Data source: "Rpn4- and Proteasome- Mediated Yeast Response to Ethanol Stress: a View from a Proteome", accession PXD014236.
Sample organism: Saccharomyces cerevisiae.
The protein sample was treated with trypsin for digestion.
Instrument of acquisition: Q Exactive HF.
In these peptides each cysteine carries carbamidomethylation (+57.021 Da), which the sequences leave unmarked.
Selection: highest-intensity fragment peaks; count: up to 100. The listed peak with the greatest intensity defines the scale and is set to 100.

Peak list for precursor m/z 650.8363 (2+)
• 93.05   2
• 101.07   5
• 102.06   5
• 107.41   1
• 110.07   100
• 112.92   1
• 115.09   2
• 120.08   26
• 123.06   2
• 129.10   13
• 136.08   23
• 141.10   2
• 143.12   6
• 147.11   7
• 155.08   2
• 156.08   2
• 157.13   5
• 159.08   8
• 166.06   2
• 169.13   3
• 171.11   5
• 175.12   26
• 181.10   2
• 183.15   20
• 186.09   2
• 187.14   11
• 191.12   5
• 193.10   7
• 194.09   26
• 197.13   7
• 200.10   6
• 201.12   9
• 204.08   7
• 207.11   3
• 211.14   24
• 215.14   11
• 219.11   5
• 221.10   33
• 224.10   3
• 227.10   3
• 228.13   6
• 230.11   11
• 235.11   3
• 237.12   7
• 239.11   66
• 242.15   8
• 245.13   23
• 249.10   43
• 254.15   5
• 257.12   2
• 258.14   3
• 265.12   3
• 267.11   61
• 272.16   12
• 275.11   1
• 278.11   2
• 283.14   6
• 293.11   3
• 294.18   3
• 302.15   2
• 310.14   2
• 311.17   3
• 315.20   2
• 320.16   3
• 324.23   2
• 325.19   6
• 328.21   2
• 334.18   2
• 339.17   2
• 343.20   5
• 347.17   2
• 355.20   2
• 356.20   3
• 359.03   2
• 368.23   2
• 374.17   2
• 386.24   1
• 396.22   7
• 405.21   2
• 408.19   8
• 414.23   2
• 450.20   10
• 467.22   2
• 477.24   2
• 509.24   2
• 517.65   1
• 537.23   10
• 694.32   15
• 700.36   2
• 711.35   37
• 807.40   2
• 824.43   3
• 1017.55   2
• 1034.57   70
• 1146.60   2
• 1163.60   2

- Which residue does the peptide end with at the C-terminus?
  R = arginine.

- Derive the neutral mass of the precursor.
  Using (m/z − 1.00728) × 2, the mass is 1299.658 Da.

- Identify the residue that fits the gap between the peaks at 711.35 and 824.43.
  The gap comes to 113.08. The residue that fits is leucine or isoleucine (L/I), residue mass 113.08.

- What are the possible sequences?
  {"HEPLIPFYER": 0.99}

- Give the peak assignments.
  175.12  y1
467.22  y3
711.35  y5
824.43  y6
1034.57  y8
1163.60  y9
267.11  b2
477.24  b4
450.20  y3-NH3
694.32  y5-NH3
347.17  y5-H2O(2+)
807.40  y6-NH3
1017.55  y8-NH3
249.10  b2-H2O
239.11  a2
183.15  int PL-CO
211.14  int PL
227.10  int EP
245.13  int PF
265.12  int YE-CO
293.11  int YE
324.23  int PLI
408.19  int PFY
537.23  int PFYE
102.06  immonium E
110.07  immonium H
120.08  immonium F
136.08  immonium Y

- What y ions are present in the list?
  y1, y3, y5, y6, y8 and y9.

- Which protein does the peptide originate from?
  Polyamine N-acetyltransferase 1 (PAA1, Q12447), residues 145 to 154.

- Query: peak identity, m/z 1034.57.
  m/z 1034.57 is identified as y8, representing the last 8 residues (PLIPFYER), charge 1+.

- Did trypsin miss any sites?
  None present.